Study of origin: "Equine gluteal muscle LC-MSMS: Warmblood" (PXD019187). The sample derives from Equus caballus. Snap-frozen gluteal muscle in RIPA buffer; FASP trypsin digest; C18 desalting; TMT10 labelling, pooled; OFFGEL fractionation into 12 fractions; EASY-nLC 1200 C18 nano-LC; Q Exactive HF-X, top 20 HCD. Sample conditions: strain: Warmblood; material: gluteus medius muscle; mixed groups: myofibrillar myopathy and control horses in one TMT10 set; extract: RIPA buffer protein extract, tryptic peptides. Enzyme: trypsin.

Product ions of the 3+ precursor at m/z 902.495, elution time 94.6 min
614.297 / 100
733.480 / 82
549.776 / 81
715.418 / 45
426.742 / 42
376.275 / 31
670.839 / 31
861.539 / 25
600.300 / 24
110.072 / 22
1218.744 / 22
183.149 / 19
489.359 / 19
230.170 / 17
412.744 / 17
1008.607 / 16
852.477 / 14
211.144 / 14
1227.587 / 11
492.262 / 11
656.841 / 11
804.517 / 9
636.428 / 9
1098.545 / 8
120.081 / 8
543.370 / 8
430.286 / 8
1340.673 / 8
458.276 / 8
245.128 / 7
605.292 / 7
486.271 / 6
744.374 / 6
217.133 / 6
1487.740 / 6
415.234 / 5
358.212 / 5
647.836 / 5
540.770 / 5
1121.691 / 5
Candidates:
- [+229.1629]-TVIGDHMDELFPLFGAPFLK[+229.1629] | near certain
Monoisotopic mass: 2704.4704 Da; Matched intensity: 92%; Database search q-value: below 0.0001; Measured neutral mass: 2704.463 Da
Ions assigned: 376.275 y(1) | 489.359 y(2) | 636.428 y(3) | 733.480 y(4) | 804.517 y(5) | 861.539 y(6) | 1008.607 y(7) | 1121.691 y(8) | 1218.744 y(9) | 430.286 b(2) | 543.370 b(3) | 715.418 b(5) | 852.477 b(6) | 426.742 b(6) 2+ | 492.262 b(7) 2+ | 1098.545 b(8) | 549.776 b(8) 2+ | 1227.587 b(9) | 614.297 b(9) 2+ | 1340.673 b(10) | 670.839 b(10) 2+ | 1487.740 b(11) | 744.374 b(11) 2+ | 540.770 b(8)-H2O 2+ | 605.292 b(9)-H2O 2+ | 183.149 PL-CO internal | 211.144 PL internal | 217.133 FP-CO internal | 245.128 FP internal | 358.212 LFP internal | 415.234 PLFG internal | 486.271 PLFGA internal | 110.072 imm(H) | 120.081 imm(F) | 230.170 cleaved tag